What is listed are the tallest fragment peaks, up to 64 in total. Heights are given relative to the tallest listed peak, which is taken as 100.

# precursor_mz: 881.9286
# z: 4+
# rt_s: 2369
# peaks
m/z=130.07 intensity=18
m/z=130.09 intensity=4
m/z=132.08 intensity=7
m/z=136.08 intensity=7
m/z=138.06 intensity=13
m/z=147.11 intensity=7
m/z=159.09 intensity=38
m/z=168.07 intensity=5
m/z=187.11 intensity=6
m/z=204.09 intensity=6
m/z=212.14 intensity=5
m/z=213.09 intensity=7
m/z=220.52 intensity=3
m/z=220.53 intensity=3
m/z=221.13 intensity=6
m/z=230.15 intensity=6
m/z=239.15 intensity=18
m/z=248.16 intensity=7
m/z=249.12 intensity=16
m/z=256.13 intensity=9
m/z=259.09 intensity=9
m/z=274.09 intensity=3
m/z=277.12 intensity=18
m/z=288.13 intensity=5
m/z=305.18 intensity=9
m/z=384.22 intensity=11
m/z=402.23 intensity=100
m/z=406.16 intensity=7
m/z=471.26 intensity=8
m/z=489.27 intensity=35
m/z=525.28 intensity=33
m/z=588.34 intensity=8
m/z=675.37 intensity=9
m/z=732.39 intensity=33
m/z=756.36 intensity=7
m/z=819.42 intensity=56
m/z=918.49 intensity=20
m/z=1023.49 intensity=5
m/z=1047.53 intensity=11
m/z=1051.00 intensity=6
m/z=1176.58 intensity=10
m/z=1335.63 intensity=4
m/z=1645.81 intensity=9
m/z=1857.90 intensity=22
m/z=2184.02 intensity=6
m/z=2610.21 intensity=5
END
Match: (+57.02)-VRPDSSGHGNTRPINPDWGTFEEVSGSVSPGTK, probability 0.70 / none of these, probability 0.30
Measured neutral mass: 3523.685 Da
Fragment annotation: 130.09 -> y1-NH3; 147.11 -> y1; 159.09 -> W immonium; 187.11 -> internal VS; 213.09 -> internal PD; 221.13 -> internal TF-CO; 230.15 -> y2-H2O; 248.16 -> y2; 249.12 -> internal TF; 256.13 -> internal PGT; 259.09 -> internal EE; 277.12 -> internal FE; 305.18 -> y3; 384.22 -> y4-H2O; 402.23 -> y4; 406.16 -> internal FEE; 471.26 -> y5-H2O; 489.27 -> y5; 525.28 -> b4; 588.34 -> y6; 675.37 -> y7; 732.39 -> y8; 756.36 -> b7; 819.42 -> y9; 918.49 -> y10; 1047.53 -> y11; 1051.00 -> b19++; 1176.58 -> y12; 1645.81 -> b15; 1857.90 -> b17; 2184.02 -> b20-H2O

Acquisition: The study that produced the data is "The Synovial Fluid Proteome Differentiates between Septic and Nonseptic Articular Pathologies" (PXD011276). Sample species: Equus caballus. Experimental condition: material: synovial fluid; health: osteoarthritis; extract: ProteoMiner low-abundance protein enrichment, on-bead tryptic digest. The peptides come from proteins digested with trypsin. Data acquired on Q Exactive.